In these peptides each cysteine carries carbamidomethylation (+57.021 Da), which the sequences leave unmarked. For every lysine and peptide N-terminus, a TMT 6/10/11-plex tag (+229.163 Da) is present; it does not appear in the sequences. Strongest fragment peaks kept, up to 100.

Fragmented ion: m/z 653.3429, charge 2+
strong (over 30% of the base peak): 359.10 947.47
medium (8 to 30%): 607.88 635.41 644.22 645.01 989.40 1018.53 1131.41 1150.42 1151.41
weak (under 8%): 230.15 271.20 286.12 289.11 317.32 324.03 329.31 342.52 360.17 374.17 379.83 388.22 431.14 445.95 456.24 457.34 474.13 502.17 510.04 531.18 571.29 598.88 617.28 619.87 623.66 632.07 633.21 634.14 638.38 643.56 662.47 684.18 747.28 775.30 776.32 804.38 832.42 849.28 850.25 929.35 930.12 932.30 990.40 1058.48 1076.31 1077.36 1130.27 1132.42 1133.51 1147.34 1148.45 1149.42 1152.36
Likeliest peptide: SGQCLGDALR - confident, 99%
Elemental formula: C50[13C]4H93N16[15N]O18S
Monoisotopic mass: 1304.6710 Da
Error: +0.2 ppm
Matched intensity: 57%
Protein: Ribosome assembly protein 4 (RSA4, P25382)
Taxon: Saccharomyces cerevisiae
Neutral mass: 1304.671 Da
Annotation:
317.32,b(1)
359.10,y(3)
360.17,y(3) isotope
502.17,b(3)
531.18,y(5)
662.47,b(4)
747.28,a(5)
775.30,b(5)
776.32,b(5) isotope
832.42,b(6)
947.47,b(7)
989.40,y(9)
990.40,y(9) isotope
1018.53,b(8)
1131.41,b(9)
1132.42,b(9) isotope

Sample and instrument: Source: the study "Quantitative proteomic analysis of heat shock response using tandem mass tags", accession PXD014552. Sample: Saccharomyces cerevisiae. Sample details: run type: fraction series; method: TMT 2-plex, multinotch SPS-MS3, Orbitrap Fusion; fraction: fraction 14. Low-resolution MS/MS; allow 0.5 m/z on fragment masses.